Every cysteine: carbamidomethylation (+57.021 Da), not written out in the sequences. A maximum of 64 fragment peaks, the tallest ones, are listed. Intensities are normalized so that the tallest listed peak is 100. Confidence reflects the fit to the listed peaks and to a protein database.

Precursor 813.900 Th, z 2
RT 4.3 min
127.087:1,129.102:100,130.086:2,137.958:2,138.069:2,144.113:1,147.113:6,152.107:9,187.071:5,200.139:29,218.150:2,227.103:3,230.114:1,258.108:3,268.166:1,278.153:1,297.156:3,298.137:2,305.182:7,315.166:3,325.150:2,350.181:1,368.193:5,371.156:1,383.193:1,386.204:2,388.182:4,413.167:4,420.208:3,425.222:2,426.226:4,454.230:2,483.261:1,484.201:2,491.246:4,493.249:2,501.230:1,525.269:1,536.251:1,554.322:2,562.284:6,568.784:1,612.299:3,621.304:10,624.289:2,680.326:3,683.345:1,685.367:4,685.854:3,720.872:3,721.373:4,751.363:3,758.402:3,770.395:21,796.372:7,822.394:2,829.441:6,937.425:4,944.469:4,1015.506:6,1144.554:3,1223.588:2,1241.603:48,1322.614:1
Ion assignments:
y1 +K	147.113
y2 +A	218.150
y3 +S	305.182
y4 +D	420.208
y5 +A	491.246
y6 +A	562.284
y7 +K[+68.0262]	758.402
y8 +A	829.441
y9 +D	944.469
y10 +A	1015.506
y11 +E	1144.554
y12 +P	1241.603
y12^2+	621.304
y14^2+ +AK	720.872
b2 +AD	187.071
b3 +A	258.108
b4 +K	386.204
b5 +P	483.261
b6 +E	612.299
b11^2+	568.784
b13 +AD	1322.614
y1-H2O	129.102
y1-NH3	130.086
y2-H2O	200.139
y12-H2O	1223.588
b4-H2O	368.193
a3	230.114
int DAK	315.166
int DAK[+68.0262]	383.193
int PEAD	413.167
int ADAK[+68.0262]	454.230
int PEADA	484.201
int PEADAK[+68.0262]	680.326
y14^2+ M+1	721.373
First choice: ADAKPEADAK[+68.0262]AADSAK 0.99
Molecular formula: C68H111N19O27 | Theoretical neutral mass: 1625.7897 Da | Intensity explained: 75% | Bonds covered: 14 of 15 | Protein's organism: Escherichia coli | Precursor neutral mass: 1625.785 Da | Order not fixed by the main ion series: A1-D2

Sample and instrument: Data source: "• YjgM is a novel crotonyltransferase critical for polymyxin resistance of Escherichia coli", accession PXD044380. Derived from Escherichia coli. Conditions of this sample: material: whole-cell protein; genotype: wild type; extract: crotonyl-lysine peptide enrichment. Enzymatic digestion was performed using trypsin. Which instrument and fragmentation? Q Exactive and HCD.